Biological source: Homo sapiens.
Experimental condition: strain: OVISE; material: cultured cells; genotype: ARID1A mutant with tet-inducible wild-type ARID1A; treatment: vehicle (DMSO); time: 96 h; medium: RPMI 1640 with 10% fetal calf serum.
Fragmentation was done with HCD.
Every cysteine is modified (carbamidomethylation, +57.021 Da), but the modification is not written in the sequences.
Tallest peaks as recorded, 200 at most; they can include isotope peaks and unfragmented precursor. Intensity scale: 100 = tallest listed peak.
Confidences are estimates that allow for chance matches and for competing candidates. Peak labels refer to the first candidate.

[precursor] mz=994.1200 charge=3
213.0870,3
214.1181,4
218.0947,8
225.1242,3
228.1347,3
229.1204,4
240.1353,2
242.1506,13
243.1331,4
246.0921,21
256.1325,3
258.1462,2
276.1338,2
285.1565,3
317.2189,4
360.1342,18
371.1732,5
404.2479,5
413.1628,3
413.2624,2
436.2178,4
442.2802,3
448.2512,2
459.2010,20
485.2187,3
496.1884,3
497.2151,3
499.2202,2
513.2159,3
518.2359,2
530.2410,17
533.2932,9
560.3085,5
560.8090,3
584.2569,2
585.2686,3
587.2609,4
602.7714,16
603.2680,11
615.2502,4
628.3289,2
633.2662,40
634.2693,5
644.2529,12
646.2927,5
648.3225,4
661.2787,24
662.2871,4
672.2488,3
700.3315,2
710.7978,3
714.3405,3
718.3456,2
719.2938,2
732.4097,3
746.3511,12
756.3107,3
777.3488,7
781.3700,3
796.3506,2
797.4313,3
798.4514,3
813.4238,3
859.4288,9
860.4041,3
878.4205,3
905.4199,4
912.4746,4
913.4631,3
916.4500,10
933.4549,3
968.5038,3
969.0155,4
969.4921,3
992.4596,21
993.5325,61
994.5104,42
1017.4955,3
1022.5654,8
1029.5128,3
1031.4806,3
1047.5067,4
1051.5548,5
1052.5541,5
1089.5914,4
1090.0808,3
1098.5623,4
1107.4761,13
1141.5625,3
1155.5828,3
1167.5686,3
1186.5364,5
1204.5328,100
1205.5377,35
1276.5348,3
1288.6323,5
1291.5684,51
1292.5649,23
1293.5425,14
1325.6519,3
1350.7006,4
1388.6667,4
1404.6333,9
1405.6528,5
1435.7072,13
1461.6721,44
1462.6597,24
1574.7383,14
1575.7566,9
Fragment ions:
m/z 317.2189: y(3) +GIK
m/z 404.2479: y(4) +S
m/z 533.2932: y(5) +E
m/z 648.3225: y(6) +D
m/z 905.4199: y(8) +QE
m/z 992.4596: y(9) +S
m/z 1107.4761: y(10) +D
m/z 1204.5328: y(11) +P
m/z 602.7714: y(11)++
m/z 1291.5684: y(12) +S
m/z 646.2927: y(12)++
m/z 1404.6333: y(13) +L
m/z 1461.6721: y(14) +G
m/z 1574.7383: y(15) +I
m/z 246.0921: b(2) +NM
m/z 360.1342: b(3) +N
m/z 459.2010: b(4) +V
m/z 530.2410: b(5) +A
m/z 661.2787: b(6) +M
m/z 1293.5425: b(11)
m/z 258.1462: y(5)-H2O++
m/z 1186.5364: y(11)-H2O
m/z 513.2159: b(5)-NH3
m/z 644.2529: b(6)-NH3
m/z 1276.5348: b(11)-NH3
m/z 218.0947: a(2)
m/z 213.0870: int PD
m/z 214.1181: int NV
m/z 229.1204: int DI
m/z 285.1565: int NVA
m/z 371.1732: int PSW
m/z 633.2662: int PSWFD
m/z 672.2488: int PDSQED
m/z 746.3511: int PSWFDI
m/z 603.2680: y(11)++ M+1
m/z 634.2693: int PSWFD M+1
m/z 662.2871: b(6) M+1
m/z 1205.5377: y(11) M+1
m/z 1292.5649: y(12) M+1
Putative peptide: NMNVAMPSWFDIIGLSPDSQEDESGIK
Probability: 0.90
Mods: none; Molecular formula: C129H198N32O45S2; Theoretical neutral mass: 2979.3630 Da; Share of listed intensity explained: 61%; Protein's organism: Homo sapiens; Residues whose order the peaks leave open: N1-M2, P7-D11, Q20-E21, G25-K27